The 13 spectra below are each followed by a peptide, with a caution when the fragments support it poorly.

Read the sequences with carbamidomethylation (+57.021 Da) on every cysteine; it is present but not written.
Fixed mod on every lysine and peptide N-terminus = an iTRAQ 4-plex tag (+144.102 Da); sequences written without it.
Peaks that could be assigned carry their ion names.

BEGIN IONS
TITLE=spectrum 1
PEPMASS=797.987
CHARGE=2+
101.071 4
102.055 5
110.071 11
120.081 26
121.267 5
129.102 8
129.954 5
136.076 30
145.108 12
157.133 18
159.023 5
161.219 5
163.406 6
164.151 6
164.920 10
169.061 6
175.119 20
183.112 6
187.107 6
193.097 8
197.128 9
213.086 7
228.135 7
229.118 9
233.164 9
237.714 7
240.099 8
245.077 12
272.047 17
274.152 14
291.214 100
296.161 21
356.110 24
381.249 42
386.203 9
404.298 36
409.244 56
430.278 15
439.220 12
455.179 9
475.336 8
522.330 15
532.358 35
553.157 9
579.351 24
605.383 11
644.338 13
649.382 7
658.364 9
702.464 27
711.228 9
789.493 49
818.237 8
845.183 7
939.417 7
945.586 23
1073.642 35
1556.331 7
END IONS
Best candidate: unidentified

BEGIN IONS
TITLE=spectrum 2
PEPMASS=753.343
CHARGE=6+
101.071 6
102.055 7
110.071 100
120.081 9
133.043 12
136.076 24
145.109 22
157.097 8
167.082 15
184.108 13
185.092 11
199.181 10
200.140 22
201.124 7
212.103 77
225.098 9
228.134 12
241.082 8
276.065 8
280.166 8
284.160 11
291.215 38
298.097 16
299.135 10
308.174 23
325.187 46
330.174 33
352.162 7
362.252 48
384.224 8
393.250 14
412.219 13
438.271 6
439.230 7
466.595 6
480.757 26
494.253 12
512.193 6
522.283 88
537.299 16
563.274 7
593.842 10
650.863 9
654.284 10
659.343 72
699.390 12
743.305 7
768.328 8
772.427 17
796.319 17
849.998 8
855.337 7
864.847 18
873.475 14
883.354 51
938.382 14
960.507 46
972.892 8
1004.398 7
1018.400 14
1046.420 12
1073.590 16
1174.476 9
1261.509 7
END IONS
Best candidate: no peptide assigned

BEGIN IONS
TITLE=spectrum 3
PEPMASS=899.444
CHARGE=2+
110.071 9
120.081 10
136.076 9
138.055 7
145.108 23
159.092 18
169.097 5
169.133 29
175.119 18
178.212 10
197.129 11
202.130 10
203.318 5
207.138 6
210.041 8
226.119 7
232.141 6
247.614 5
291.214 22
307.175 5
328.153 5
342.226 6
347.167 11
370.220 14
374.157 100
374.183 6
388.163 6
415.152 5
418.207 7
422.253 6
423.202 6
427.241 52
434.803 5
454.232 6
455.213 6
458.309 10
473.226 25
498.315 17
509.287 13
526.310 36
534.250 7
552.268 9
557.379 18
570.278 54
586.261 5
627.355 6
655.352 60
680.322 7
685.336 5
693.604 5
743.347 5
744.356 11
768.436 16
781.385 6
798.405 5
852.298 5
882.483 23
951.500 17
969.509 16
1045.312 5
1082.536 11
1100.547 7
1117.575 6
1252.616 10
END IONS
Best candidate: none found

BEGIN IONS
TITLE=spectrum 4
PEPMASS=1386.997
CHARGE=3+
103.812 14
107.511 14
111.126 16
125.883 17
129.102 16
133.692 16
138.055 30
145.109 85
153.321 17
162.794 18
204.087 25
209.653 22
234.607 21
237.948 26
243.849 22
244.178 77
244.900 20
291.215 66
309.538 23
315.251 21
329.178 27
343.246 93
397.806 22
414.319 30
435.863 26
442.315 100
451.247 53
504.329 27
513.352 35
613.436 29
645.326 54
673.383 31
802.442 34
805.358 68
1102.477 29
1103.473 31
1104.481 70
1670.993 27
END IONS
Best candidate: none found

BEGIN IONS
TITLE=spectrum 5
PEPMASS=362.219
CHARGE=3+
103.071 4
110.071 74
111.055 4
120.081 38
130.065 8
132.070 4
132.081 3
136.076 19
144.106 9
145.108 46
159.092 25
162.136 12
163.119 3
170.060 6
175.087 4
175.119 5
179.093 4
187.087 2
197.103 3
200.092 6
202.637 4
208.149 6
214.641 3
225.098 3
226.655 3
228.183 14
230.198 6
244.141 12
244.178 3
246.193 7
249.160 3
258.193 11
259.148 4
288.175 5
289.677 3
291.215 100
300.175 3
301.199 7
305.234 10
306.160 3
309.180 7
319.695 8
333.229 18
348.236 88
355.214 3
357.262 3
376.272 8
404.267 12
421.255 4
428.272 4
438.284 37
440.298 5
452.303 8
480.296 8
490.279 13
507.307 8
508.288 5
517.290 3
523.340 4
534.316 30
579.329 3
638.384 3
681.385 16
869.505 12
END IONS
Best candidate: no confident match

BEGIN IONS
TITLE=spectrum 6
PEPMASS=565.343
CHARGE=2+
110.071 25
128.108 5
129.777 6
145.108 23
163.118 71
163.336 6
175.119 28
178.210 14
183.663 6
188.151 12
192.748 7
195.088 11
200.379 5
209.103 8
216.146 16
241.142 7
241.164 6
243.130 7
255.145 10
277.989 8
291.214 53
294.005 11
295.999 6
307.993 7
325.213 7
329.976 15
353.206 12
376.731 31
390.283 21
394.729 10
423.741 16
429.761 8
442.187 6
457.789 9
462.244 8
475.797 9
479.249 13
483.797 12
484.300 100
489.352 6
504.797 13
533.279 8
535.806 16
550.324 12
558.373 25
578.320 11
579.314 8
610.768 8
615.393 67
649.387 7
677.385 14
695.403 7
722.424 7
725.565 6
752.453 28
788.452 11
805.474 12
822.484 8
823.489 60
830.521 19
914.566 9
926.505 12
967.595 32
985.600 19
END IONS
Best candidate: none found

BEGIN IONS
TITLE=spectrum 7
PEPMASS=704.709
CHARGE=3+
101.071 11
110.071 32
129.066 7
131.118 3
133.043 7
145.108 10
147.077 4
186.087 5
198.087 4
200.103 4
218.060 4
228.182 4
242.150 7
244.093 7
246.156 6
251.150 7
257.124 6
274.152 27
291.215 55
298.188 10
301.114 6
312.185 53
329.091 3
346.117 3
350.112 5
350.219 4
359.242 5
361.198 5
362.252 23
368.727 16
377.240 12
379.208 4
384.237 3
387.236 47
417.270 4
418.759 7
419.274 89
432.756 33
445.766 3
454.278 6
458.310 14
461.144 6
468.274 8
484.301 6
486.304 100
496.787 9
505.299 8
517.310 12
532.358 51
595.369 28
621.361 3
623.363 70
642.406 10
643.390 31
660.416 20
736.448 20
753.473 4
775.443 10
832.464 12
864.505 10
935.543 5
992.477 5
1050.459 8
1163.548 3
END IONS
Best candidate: none found

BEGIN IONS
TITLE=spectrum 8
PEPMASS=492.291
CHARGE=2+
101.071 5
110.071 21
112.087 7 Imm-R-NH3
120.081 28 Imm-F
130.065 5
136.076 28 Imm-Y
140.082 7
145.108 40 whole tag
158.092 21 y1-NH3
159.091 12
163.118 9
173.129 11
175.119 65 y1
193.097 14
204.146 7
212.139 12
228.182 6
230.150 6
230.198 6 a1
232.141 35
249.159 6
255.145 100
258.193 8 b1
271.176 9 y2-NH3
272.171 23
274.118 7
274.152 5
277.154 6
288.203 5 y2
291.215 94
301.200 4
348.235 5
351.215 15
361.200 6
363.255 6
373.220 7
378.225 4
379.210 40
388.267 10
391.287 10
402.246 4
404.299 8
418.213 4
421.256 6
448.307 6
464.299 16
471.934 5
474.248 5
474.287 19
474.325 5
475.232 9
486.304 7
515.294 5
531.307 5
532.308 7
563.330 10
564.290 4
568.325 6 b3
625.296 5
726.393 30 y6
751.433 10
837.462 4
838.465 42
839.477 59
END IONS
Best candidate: LFYAGLR - 50%

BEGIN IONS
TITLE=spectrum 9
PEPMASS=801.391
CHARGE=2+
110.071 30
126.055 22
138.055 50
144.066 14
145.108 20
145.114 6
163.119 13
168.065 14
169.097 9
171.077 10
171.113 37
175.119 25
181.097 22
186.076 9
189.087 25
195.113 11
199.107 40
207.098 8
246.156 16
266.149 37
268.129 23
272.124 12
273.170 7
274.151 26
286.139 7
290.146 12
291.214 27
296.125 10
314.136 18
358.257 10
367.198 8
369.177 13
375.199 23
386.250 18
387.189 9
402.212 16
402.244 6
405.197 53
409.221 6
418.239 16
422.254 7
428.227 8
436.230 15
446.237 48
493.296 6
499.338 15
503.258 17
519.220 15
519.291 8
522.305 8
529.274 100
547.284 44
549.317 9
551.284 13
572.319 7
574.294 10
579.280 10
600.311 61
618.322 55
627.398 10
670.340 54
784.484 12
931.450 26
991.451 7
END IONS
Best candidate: none found

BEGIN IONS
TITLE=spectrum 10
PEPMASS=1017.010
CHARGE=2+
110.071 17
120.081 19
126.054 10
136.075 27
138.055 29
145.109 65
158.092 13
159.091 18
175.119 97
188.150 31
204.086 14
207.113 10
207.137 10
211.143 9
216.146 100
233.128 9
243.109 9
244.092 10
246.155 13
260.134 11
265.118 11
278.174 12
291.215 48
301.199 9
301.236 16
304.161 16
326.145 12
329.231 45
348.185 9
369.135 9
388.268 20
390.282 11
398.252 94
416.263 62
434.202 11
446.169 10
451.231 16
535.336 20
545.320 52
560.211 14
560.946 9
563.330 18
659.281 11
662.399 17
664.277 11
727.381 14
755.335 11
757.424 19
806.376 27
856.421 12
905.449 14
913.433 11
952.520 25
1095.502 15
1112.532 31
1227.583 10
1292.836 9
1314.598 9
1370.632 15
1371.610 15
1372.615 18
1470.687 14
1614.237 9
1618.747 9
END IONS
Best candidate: no peptide assigned

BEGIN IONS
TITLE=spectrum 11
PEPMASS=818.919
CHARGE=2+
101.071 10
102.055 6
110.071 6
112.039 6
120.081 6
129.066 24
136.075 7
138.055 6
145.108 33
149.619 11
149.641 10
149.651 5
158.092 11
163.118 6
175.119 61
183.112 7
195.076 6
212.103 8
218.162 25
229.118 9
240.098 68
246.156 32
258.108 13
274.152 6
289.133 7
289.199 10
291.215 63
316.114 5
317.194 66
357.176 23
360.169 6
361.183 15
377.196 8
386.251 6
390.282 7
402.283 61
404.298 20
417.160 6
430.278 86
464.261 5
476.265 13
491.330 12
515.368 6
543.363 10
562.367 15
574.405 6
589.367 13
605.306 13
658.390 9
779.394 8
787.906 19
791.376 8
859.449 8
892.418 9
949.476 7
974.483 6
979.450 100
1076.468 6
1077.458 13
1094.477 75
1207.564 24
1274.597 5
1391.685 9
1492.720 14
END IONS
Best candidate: unassigned

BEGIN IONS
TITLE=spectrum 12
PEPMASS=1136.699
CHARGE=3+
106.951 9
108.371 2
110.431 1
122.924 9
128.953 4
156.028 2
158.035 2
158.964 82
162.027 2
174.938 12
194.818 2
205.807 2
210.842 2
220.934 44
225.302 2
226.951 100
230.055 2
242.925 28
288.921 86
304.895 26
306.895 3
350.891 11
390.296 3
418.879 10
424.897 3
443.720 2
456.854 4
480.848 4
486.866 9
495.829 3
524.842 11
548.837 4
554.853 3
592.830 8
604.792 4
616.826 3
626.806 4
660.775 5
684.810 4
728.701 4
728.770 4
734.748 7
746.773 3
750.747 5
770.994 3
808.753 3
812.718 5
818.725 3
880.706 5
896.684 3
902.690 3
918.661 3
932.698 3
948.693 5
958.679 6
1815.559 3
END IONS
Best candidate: unassigned

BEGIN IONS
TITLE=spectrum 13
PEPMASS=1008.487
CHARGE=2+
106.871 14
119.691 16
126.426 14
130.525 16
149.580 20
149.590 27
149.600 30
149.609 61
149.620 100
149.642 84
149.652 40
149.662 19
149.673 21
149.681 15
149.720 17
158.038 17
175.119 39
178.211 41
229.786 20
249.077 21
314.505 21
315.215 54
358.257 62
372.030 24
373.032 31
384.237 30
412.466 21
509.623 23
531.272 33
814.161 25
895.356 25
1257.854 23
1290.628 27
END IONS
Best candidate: no reliable match

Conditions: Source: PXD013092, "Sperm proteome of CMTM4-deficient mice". Origin (species): Mus musculus. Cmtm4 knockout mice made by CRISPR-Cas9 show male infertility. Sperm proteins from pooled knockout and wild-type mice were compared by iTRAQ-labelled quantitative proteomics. Conditions of this sample: material: sperm; itraq mix: Cmtm4 knockout and wild type. Proteolytic enzyme: trypsin. Acquired on Q Exactive.